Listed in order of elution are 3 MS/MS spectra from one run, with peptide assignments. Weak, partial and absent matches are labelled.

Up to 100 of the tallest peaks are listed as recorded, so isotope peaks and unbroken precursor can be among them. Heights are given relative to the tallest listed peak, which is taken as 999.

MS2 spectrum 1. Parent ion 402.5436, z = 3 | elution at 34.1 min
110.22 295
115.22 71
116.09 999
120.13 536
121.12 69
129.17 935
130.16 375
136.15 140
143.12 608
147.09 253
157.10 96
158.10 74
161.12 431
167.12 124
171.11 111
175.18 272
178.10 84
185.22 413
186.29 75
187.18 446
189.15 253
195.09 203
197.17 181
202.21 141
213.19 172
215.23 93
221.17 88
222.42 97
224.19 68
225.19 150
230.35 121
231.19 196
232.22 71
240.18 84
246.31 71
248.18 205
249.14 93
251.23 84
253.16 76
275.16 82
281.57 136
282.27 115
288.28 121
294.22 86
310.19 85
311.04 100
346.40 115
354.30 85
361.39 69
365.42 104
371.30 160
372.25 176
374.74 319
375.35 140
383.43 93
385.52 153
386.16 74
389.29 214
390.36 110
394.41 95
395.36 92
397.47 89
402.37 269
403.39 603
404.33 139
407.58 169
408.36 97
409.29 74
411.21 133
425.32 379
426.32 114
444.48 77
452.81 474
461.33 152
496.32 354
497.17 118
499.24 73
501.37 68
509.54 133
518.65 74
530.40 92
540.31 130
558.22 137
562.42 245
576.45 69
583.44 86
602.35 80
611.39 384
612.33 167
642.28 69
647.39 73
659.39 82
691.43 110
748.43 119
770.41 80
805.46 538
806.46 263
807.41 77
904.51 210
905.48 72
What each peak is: no ion series assigned
Candidate sequences: unidentified

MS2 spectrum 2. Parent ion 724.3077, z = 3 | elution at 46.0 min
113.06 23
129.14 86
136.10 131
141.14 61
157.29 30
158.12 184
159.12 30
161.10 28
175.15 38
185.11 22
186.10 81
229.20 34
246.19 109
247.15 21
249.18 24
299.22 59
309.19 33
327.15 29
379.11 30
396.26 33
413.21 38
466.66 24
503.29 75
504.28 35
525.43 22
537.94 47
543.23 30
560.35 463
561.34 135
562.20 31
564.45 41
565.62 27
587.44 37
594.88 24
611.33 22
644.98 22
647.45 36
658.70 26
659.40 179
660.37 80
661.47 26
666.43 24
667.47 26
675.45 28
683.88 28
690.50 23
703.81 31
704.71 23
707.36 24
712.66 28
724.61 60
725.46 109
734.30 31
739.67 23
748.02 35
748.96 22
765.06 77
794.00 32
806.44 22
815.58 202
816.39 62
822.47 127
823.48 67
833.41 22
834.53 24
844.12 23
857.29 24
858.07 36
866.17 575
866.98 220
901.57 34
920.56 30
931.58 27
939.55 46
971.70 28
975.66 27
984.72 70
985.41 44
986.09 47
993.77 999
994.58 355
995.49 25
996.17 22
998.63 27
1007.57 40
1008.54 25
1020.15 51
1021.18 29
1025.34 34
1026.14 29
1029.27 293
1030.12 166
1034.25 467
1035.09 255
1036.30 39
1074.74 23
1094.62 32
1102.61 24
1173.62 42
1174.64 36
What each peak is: no ion series assigned
Candidate sequences: not identified

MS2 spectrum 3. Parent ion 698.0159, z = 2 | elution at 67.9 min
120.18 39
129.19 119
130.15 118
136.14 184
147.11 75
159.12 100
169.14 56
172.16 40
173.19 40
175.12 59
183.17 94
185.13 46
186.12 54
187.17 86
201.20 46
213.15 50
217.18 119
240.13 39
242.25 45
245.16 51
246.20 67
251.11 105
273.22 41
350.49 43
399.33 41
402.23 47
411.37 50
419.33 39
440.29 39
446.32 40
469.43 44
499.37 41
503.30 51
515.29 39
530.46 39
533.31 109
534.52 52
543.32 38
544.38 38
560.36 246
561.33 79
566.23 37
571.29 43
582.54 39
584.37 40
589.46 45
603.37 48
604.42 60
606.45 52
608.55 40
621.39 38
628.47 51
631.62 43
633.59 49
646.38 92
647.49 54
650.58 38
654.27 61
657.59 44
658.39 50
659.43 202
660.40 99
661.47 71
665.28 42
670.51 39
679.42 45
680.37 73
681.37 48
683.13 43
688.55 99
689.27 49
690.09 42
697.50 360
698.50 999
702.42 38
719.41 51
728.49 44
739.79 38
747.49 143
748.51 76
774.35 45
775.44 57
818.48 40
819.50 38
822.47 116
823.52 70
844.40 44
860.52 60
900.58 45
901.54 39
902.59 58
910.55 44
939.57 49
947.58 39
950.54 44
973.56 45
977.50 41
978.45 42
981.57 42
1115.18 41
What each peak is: no ion series assigned
Candidate sequences: unidentified

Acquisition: The protease here was trypsin. Instrument: Orbitrap Fusion; fragmentation: HCD. Fragment masses are of low resolution, good to about 0.5 m/z.